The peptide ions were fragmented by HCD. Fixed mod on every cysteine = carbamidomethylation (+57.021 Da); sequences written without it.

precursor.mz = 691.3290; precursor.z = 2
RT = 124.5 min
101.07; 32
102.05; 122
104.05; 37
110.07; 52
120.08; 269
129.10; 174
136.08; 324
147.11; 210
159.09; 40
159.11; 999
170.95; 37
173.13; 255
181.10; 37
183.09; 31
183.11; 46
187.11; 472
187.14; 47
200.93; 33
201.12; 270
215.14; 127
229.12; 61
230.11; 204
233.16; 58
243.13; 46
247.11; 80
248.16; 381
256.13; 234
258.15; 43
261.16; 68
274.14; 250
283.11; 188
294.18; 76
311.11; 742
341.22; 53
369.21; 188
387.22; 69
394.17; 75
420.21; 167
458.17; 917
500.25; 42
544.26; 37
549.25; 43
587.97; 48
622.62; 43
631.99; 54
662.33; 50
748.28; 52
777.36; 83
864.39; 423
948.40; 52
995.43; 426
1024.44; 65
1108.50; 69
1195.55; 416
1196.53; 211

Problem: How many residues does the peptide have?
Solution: Residues: 13.

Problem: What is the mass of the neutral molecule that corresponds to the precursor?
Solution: Mass (neutral) 1380.643 Da, computed as (m/z − 1.00728) × 2.

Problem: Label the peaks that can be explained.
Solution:
147.11 → y1
248.16 → y2
420.21 → y4
549.25 → y5
662.33 → y6
777.36 → y7
864.39 → y8
995.43 → y9
1108.50 → y10
1195.55 → y11
187.11 → b2
274.14 → b3
387.22 → b4
129.10 → y1-H2O
256.13 → b3-H2O
369.21 → b4-H2O
500.25 → b5-H2O
159.11 → a2
173.13 → internal SL-CO
183.11 → internal SL-H2O
201.12 → internal SL
215.14 → internal LE-CO
229.12 → internal DL
243.13 → internal LE
102.05 → imm(E)
104.05 → imm(M)

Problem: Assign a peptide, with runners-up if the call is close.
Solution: SVSLMSDLEGN[Deamidated]TK, probability 99%

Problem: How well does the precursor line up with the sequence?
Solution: m/z (calc) = 691.3294; error = -0.6 ppm.